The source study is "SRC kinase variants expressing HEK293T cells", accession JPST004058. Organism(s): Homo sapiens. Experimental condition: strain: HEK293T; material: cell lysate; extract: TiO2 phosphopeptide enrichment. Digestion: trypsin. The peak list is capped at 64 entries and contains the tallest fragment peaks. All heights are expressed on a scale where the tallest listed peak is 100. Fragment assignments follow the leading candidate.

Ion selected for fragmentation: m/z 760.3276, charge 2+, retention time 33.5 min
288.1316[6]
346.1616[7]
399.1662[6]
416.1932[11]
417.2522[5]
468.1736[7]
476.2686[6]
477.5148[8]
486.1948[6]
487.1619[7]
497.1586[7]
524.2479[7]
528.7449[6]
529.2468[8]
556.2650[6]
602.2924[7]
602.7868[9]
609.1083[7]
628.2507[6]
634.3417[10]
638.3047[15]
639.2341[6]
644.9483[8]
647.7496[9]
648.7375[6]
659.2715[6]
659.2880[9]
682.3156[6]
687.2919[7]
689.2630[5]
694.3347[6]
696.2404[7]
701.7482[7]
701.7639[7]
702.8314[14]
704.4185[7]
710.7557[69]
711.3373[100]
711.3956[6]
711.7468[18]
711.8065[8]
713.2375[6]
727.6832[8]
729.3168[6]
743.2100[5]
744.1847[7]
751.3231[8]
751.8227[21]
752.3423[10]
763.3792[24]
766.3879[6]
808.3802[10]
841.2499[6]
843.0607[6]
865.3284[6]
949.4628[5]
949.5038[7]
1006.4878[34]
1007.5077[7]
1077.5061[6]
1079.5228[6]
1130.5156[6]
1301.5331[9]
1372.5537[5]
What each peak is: b5-H3PO4 = 416.19 | y4 = 476.27 | y12-H3PO4++ = 602.29 | y6 = 634.34 | b7-H3PO4 = 659.29 | p-H3PO4++ = 711.34 | p-H2O++ = 751.32 | p-NH3++ = 751.82 | y7 = 763.38 | y8 = 949.46 | y9 = 1006.49 | y10 = 1077.51 | y12 = 1301.53 | y13 = 1372.55
Sequence: FAGS(ph)AGWEGTESLK
Confidence: firm
Formula: C64H95N16O25P
Calculated monoisotopic mass: 1518.6392 Da
Precursor error: +1.0 ppm
Matched intensity: 37%
Cleavages seen: 8 of 13
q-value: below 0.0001
Protein: Protein Red (IK, Q13123)
Protein positions: 414-427
Taxon: Homo sapiens
Neutral mass: 1518.641 Da
Order not shown by the fragments: G3-S4, G9-T10, E11-K14